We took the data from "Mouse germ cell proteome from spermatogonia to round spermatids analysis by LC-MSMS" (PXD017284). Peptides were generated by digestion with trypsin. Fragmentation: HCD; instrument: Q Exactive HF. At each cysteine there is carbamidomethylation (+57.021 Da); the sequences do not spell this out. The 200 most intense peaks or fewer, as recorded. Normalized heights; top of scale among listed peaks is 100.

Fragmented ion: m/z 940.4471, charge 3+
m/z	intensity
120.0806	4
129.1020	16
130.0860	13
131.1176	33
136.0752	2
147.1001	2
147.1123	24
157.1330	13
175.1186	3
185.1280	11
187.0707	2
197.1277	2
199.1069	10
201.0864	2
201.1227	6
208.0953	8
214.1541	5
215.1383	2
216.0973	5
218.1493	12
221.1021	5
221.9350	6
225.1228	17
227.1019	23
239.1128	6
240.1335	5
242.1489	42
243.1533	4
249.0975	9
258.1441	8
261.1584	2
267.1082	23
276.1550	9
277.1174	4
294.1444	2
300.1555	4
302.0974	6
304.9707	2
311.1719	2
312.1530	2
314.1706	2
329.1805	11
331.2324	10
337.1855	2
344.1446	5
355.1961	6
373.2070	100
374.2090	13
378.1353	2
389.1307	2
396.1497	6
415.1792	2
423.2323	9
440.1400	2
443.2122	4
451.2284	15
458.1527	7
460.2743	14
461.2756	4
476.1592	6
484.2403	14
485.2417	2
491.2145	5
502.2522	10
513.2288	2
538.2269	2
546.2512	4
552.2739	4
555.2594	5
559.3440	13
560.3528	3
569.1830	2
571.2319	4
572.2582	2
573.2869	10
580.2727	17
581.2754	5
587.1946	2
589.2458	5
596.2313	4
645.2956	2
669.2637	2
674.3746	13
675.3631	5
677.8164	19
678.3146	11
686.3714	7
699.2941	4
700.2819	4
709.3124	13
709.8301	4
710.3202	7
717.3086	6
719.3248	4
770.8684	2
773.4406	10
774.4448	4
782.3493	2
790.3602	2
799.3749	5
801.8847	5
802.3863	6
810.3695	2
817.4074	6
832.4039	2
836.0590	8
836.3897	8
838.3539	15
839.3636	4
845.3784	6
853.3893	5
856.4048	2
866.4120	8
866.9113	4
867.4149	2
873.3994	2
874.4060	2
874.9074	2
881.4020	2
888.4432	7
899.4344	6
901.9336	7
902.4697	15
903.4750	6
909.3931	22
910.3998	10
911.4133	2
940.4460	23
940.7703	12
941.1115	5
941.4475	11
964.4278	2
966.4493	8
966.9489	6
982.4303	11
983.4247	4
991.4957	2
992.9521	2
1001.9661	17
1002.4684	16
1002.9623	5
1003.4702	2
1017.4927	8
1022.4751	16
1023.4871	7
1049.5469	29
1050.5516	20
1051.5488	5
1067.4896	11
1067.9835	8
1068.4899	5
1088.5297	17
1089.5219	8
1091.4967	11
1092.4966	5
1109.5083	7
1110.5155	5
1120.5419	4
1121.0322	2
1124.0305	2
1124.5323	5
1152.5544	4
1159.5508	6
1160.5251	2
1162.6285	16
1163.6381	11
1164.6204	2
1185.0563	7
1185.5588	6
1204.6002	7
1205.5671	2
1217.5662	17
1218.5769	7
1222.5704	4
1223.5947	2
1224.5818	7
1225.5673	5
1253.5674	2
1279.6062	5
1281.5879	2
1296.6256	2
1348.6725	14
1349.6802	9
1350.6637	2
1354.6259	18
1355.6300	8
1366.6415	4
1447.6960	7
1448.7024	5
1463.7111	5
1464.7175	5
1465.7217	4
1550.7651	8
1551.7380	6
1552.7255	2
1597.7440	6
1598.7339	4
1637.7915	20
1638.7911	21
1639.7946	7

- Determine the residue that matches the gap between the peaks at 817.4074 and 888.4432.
  The peaks are 71.0358 apart, matching alanine (A) with residue mass 71.0371.

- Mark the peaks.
  y_1 +K at 147.1123; y_2 +E at 276.1550; y_3 +P at 373.2070; y_4 +E at 502.2522; y_5 +A at 573.2869; y_6 +L at 686.3714; y_7 +M at 817.4074; y_8 +A at 888.4432; y_9 +E at 1017.4927; y_10 +A at 1088.5297; y_11 +E at 1217.5662; y_12 +H at 1354.6259; y_12^2 at 677.8164; y_14^2 +SV at 770.8684; y_15 +G at 1597.7440; y_15^2 at 799.3749; y_17^2 +SL at 899.4344; y_19^2 +AL at 991.4957; y_21^2 +EE at 1120.5419; y_22^2 +E at 1185.0563; y_23^3 +H at 836.0590; b_2 +AL at 185.1280; b_3 +E at 314.1706; b_4 +H at 451.2284; b_5 +E at 580.2727; b_6 +E at 709.3124; b_7 +E at 838.3539; b_8 +A at 909.3931; b_9 +L at 1022.4751; b_10 +S at 1109.5083; b_10^2 at 555.2594; b_12 +LG at 1279.6062; b_13 +S at 1366.6415; b_15^2 +VH at 801.8847; b_16^2 +E at 866.4120; b_17^2 +A at 901.9336; b_18^2 +E at 966.4493; b_19^2 +A at 1001.9661; b_20^2 +M at 1067.4896; b_21^2 +L at 1124.0305; b_22^2 +A at 1159.5508; y_1-H2O at 129.1020; y_1-NH3 at 130.0860; y_2-H2O at 258.1441; y_3-H2O at 355.1961; y_4-H2O at 484.2403; b_10-H2O at 1091.4967; b_10-H2O^2 at 546.2512; b_14-H2O at 1447.6960; b_19-H2O^2 at 992.9521; a_2 at 157.1330; a_4 at 423.2323; a_5 at 552.2739; a_8 at 881.4020; precursor^3 at 940.4460; int. EP-CO at 199.1069; int. EA at 201.0864; int. LS at 201.1227; int. EP at 227.1019; int. EH-CO at 239.1128; int. EH-H2O at 249.0975; int. EH at 267.1082; int. EHE at 396.1497; int. EEAL at 443.2122; y_3 M+1 at 374.2090; y_4-H2O M+1 at 485.2417; b_5 M+1 at 581.2754; y_12^2 M+1 at 678.3146; b_6 M+1 at 710.3202; b_15^2 M+1 at 802.3863; y_23^3 M+1 at 836.3897; b_7 M+1 at 839.3636; b_16^2 M+1 at 866.9113; b_16^2 M+2 at 867.4149; b_8 M+1 at 910.3998; b_18^2 M+1 at 966.9489; b_19^2 M+1 at 1002.4684; b_19^2 M+2 at 1002.9623; b_19^2 M+3 at 1003.4702; b_9 M+1 at 1023.4871; b_20^2 M+1 at 1067.9835; b_20^2 M+2 at 1068.4899; b_10-H2O M+1 at 1092.4966; b_10 M+1 at 1110.5155; b_21^2 M+1 at 1124.5323; y_22^2 M+1 at 1185.5588; y_11 M+1 at 1218.5769; y_12 M+1 at 1355.6300; b_14-H2O M+1 at 1448.7024; y_15 M+1 at 1598.7339

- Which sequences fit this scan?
  ALEHEEEALSLGSVHEAEAMLAEPEK
Match confidence: almost certain
Probable co-eluting peptide: LQSSDGEIFEVDVEIAK, charge 2, m/z 939.97; its peaks: y_2 at 218.1493; b_2 at 242.1489; b_3 at 329.1805; y_3 at 331.2324; y_4 at 460.2743; y_5 at 559.3440; y_6 at 674.3746; y_7 at 773.4406; y_9 at 1049.5469; y_10 at 1162.6285; b_11 at 1205.5671; y_15 at 1637.7915